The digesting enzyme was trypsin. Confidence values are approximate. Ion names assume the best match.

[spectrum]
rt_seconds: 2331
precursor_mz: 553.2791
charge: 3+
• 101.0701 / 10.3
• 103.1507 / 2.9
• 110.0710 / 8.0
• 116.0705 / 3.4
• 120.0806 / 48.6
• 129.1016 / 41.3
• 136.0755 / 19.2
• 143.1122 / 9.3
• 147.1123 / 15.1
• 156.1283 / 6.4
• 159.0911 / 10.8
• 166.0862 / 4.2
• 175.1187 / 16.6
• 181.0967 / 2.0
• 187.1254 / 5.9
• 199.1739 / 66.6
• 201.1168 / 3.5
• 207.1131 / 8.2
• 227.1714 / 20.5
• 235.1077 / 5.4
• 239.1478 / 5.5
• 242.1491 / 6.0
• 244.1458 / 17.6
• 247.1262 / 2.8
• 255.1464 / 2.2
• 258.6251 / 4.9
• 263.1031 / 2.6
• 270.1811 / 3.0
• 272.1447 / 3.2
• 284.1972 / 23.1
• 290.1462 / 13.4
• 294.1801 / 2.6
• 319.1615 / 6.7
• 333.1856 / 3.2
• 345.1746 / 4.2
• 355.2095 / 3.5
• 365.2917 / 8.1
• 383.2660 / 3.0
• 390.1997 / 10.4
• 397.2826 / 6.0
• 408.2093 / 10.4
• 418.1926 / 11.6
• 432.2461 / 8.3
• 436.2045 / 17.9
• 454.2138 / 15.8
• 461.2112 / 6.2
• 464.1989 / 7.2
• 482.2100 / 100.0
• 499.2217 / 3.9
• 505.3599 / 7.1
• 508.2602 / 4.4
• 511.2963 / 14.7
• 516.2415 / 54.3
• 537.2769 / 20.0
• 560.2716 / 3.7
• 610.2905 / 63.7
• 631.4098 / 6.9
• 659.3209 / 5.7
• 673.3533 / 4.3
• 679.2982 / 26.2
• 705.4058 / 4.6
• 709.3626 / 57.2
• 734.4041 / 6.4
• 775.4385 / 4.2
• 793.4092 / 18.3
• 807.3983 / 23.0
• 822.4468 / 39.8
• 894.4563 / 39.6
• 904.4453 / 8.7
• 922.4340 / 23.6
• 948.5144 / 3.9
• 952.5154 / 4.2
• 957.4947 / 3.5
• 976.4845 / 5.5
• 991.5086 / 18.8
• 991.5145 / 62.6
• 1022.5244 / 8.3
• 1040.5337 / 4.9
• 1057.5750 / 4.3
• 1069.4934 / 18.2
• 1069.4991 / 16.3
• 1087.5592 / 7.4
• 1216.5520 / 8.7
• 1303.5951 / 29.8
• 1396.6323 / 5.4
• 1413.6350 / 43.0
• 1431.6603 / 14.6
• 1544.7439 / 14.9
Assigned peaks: 175.12 -> y1; 290.15 -> y2; 516.24 -> y4; 258.63 -> y4^2; 679.30 -> y5; 807.40 -> y6; 922.43 -> y7; 1069.49 -> y8; 1216.55 -> y9; 1303.60 -> y10; 1431.66 -> y11; 1544.74 -> y12; 227.17 -> b2; 499.22 -> y4-NH3; 1413.64 -> y11-H2O; 101.07 -> Q immonium; 120.08 -> F immonium; 136.08 -> Y immonium
ID: LLQSFFDKYPEDR, 99%
Modifications: none; Formula: C77H112N18O23; Mass error: +0.4 ppm; Backbone bonds with an ion: 11 of 12; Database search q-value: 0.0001